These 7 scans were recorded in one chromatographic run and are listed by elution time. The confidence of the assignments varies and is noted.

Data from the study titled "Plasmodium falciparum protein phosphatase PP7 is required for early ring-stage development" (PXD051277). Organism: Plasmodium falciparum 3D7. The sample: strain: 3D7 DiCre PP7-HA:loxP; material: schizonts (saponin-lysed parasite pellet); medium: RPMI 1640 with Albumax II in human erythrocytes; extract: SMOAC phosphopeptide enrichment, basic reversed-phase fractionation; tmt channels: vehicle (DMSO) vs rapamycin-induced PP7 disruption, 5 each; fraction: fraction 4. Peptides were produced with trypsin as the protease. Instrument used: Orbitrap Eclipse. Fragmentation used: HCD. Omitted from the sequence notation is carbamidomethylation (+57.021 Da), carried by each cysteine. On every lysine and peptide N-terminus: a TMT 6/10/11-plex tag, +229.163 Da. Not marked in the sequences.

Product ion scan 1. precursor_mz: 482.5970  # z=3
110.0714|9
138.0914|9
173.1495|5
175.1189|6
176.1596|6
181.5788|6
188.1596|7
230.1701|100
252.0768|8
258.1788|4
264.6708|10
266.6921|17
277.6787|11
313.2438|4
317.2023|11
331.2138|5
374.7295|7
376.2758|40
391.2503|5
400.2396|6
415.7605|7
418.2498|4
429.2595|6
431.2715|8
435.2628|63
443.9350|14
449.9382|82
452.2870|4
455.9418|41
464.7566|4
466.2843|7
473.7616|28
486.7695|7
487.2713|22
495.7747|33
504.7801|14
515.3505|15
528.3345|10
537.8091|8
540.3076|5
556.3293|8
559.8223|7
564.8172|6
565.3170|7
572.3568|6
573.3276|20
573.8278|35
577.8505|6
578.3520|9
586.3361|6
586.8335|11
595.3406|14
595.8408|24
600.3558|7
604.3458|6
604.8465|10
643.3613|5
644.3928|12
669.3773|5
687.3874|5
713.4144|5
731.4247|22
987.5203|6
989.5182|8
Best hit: STS[Phospho]ISERK
Confidence in the match: 90%
Could also be: ST[Phospho]SISERK (confidence 10%)
Too few site-determining ions to place the modification firmly.
Cleavages seen: 7 of 7
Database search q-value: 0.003
Fragment ions for the leading candidate:
  230.1701 intact tag
  258.1788 y2-NH3²⁺
  266.6921 y2²⁺
  317.2023 b1
  331.2138 y3²⁺
  374.7295 y4²⁺
  376.2758 y1
  400.2396 b2-H2O
  418.2498 b2
  431.2715 y5²⁺
  449.9382 precursor-H3PO4³⁺
  486.7695 b7-H3PO4²⁺
  487.2713 b3-H3PO4
  515.3505 y2-NH3
  600.3558 b4-H3PO4
  644.3928 y3-NH3
  687.3874 b5-H3PO4
  731.4247 y4-NH3

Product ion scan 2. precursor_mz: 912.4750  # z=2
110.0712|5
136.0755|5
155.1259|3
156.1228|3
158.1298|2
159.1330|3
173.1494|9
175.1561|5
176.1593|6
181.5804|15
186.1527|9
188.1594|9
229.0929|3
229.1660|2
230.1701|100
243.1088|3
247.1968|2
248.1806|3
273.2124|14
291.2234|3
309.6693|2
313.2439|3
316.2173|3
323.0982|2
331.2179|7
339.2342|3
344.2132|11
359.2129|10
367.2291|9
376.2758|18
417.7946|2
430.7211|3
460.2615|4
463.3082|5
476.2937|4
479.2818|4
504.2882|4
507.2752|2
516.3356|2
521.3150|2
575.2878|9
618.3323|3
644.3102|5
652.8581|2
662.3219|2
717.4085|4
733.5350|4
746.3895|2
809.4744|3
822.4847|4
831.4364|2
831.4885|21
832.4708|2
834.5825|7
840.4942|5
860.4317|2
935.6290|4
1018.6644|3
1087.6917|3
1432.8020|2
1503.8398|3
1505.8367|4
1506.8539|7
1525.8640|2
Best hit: ETDS[Phospho]M[Oxidation]TTKK
Confidence in the match: 80%
Could also be: ETDSM[Oxidation]T[Phospho]TKK (confidence 15%)
Too few site-determining ions to place the modification firmly.
Fragment ions for the leading candidate:
  230.1701 intact tag
  331.2179 a1
  359.2129 b1
  376.2758 y1
  460.2615 b2
  575.2878 b3
  644.3102 b4-H3PO4
  733.5350 y2
  834.5825 y3
  935.6290 y4
  1018.6644 y5-CH4SO

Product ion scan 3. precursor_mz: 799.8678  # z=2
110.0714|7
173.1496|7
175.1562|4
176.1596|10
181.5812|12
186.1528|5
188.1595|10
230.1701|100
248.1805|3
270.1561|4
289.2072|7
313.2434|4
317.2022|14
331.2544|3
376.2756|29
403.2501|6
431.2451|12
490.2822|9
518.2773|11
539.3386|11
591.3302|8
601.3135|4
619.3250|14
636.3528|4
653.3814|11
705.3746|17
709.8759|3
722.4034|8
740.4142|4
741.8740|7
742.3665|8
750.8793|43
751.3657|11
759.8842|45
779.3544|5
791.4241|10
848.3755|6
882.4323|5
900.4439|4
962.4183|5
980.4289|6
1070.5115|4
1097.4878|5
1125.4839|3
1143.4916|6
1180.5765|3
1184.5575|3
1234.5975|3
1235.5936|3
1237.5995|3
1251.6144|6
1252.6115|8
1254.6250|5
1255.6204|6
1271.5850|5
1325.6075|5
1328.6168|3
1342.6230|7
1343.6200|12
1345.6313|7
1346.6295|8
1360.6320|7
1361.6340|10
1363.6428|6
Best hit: SNSTCS[Phospho]NYK
Confidence in the match: 98%
Cleavages seen: 8 of 8
Fragment ions:
  230.1701 intact tag
  289.2072 a1
  317.2022 b1
  376.2756 y1
  403.2501 a2
  431.2451 b2
  490.2822 a3
  518.2773 b3
  539.3386 y2
  591.3302 a4
  601.3135 b4-H2O
  619.3250 b4
  636.3528 y3-NH3
  653.3814 y3
  722.4034 y4-H3PO4
  750.8793 precursor-H3PO4²⁺
  751.3657 a5
  779.3544 b5
  848.3755 b6-H3PO4
  882.4323 y5-H3PO4
  962.4183 b7-H3PO4
  1070.5115 y7-H3PO4
  1125.4839 b8-H3PO4
  1184.5575 y8-H3PO4

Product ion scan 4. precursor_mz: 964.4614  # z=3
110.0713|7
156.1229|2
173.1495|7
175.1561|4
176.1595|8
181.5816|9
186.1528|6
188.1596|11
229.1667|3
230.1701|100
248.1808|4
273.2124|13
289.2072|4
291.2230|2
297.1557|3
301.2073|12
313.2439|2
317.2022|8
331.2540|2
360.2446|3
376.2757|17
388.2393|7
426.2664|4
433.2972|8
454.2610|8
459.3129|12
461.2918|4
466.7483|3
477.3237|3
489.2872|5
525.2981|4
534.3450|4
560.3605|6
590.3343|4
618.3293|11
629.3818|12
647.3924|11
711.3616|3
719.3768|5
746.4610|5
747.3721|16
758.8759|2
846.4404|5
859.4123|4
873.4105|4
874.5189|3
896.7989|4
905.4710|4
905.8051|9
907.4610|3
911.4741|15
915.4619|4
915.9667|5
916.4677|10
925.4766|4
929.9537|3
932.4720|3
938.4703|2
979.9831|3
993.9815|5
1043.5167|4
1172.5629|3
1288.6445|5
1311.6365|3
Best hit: SHAGEENTGKS[Phospho]YEGEENTGK
Confidence in the match: 45%
Could also be: SHAGEENTGKSY[Phospho]EGEENTGK (confidence 30%); SHAGEENT[Phospho]GKSYEGEENTGK (confidence 15%)
Too few site-determining ions to place the modification firmly.
Fragment ions for the leading candidate:
  110.0713 immonium H
  230.1701 intact tag
  289.2072 a1
  317.2022 b1
  376.2757 y1
  426.2664 a2
  433.2972 y2
  454.2610 b2
  525.2981 b3
  534.3450 y3
  711.3616 b5

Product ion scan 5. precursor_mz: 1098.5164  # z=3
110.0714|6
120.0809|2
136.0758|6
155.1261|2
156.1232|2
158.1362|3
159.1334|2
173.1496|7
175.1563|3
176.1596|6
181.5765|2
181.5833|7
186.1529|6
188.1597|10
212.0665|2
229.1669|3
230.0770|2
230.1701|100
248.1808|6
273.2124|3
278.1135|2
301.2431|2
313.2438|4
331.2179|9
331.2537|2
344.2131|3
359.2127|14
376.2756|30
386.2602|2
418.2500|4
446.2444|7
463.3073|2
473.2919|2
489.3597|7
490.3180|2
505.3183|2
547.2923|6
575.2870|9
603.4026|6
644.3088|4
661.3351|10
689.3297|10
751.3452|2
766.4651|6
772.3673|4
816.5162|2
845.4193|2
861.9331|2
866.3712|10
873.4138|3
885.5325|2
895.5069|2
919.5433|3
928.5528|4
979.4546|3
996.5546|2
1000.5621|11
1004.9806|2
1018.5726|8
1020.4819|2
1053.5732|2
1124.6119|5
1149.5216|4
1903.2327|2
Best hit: ESENM[Oxidation]TFETKDS[Phospho]TDAGTEYNIK
Confidence in the match: 40%
Could also be: ESENM[Oxidation]T[Phospho]FETKDSTDAGTEYNIK (confidence 20%); ESENM[Oxidation]TFETKDST[Phospho]DAGTEYNIK (confidence 20%); ESENM[Oxidation]TFET[Phospho]KDSTDAGTEYNIK (confidence 15%)
Too few site-determining ions to place the modification firmly.
Fragment ions for the leading candidate:
  120.0809 immonium F
  136.0758 immonium Y
  230.1701 intact tag
  331.2179 a1
  359.2127 b1
  376.2756 y1
  418.2500 a2
  446.2444 b2
  489.3597 y2
  547.2923 a3
  575.2870 b3
  603.4026 y3
  661.3351 a4
  689.3297 b4
  766.4651 y4
  772.3673 b5-CH4SO
  873.4138 b6-CH4SO
  895.5069 y5
  996.5546 y6
  1020.4819 b7-CH4SO
  1053.5732 y7
  1124.6119 y8
  1149.5216 b8-CH4SO

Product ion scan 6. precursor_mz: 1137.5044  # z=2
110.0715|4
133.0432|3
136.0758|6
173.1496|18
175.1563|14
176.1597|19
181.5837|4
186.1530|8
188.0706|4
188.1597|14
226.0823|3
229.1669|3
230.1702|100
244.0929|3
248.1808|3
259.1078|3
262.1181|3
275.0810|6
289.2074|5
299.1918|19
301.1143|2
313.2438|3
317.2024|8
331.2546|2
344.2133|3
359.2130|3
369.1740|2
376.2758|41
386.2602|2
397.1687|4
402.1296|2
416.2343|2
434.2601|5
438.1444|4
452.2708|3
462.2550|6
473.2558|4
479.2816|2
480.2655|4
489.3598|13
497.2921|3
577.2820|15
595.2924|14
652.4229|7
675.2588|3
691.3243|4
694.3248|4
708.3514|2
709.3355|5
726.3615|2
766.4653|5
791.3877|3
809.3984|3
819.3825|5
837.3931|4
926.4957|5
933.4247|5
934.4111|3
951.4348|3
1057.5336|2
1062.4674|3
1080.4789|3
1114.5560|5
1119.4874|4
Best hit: S[Phospho]YDNQNEGMCNYIK
Confidence in the match: 99%
Cleavages seen: 9 of 13
Fragment ions:
  133.0432 immonium C(cam)
  136.0758 immonium Y
  230.1702 intact tag
  301.1143 internal NEG
  369.1740 a1
  376.2758 y1
  397.1687 b1
  438.1444 internal CNY
  462.2550 b2-H3PO4
  489.3598 y2
  577.2820 b3-H3PO4
  652.4229 y3
  675.2588 b3
  691.3243 b4-H3PO4
  766.4653 y4
  819.3825 b5-H3PO4
  926.4957 y5
  933.4247 b6-H3PO4
  1057.5336 y6
  1062.4674 b7-H3PO4
  1114.5560 y7
  1119.4874 b8-H3PO4

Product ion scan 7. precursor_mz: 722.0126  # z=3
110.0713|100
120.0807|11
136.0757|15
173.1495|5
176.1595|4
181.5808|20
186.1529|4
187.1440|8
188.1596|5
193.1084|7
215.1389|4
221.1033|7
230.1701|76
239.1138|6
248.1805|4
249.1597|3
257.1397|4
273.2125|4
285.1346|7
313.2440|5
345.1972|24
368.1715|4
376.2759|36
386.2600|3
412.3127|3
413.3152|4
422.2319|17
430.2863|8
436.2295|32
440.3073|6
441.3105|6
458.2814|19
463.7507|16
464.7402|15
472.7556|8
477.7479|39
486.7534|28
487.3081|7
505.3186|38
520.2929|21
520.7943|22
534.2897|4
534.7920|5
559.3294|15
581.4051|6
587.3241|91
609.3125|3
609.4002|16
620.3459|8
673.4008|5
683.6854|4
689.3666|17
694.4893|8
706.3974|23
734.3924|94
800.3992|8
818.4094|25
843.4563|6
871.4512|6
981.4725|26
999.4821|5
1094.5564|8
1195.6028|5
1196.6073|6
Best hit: DIEFHTLYES[Phospho]DEK
Confidence in the match: 90%
Could also be: DIEFHT[Phospho]LYESDEK (confidence 5%)
Too few site-determining ions to place the modification firmly.
Cleavages seen: 9 of 12
Fragment ions for the leading candidate:
  110.0713 immonium H
  120.0807 immonium F
  136.0757 immonium Y
  187.1440 internal TL-CO
  215.1389 internal TL
  221.1033 internal HT-H2O
  230.1701 intact tag
  239.1138 internal HT
  257.1397 internal FH-CO
  285.1346 internal FH
  345.1972 b1
  376.2759 y1
  430.2863 a2
  436.2295 b5²⁺
  458.2814 b2
  477.7479 b6-H2O²⁺
  486.7534 b6²⁺
  487.3081 y2-H2O
  505.3186 y2
  534.2897 b7-H2O²⁺
  534.7920 b7-H2O²⁺ 13C
  559.3294 a3
  587.3241 b3
  620.3459 y3
  706.3974 a4
  734.3924 b4
  818.4094 y5-H3PO4
  843.4563 a5
  871.4512 b5
  981.4725 y6-H3PO4
  1094.5564 y7-H3PO4
  1195.6028 y8-H3PO4
  1196.6073 y8-H3PO4 13C